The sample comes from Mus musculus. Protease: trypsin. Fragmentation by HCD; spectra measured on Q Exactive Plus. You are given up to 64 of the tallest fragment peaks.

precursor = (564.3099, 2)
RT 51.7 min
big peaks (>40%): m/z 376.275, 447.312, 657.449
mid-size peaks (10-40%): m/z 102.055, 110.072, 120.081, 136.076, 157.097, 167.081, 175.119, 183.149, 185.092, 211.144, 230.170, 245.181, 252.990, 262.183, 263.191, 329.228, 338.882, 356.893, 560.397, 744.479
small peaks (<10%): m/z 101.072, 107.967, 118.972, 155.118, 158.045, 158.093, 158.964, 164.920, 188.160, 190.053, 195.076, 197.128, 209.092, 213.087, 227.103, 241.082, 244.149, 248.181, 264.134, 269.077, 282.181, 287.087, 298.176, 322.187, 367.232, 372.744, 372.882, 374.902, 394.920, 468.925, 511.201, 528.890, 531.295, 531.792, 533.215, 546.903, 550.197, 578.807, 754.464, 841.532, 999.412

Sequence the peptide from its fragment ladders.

With a charge of 2+, the precursor at m/z 564.3099 amounts to 1126.605 Da as a neutral molecule.

y-ion ladder, read starting at the C-terminus, from H2O plus a proton (19.018):
y1 376.275: +357.257 = K(+229.16)
y2 447.312: +71.037 = A
y3 560.397: +113.085 = L/I
y4 657.449: +97.052 = P
y5 744.479: +87.030 = S
y6 841.532: +97.053 = P
Remainder from the last y ion to MH+: 286.08 = a gap of unknown composition

Start at 1.007 (a proton) and follow the b series from the N-terminus:
b1 158.045: +157.038 = D with the terminal +42.01
b2 287.087: +129.042 = E

The peptide (ac)-DEPSPLAK(tmt) is the match, with a theoretical mass of 1126.607 Da. The steps do not tell L from I, so the letters chosen there are not shown by the ladders.

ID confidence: 99%
Explained peaks: E immonium at 102.06, b1 at 158.05, cleaved tag at 230.17, b2-H2O at 269.08, PLA internal at 282.18, b2 at 287.09, SPL internal at 298.18, y4 2+ at 329.23, y5 2+ at 372.74, y1 at 376.28, y2 at 447.31, y3 at 560.40, y4 at 657.45, y5 at 744.48, y6 at 841.53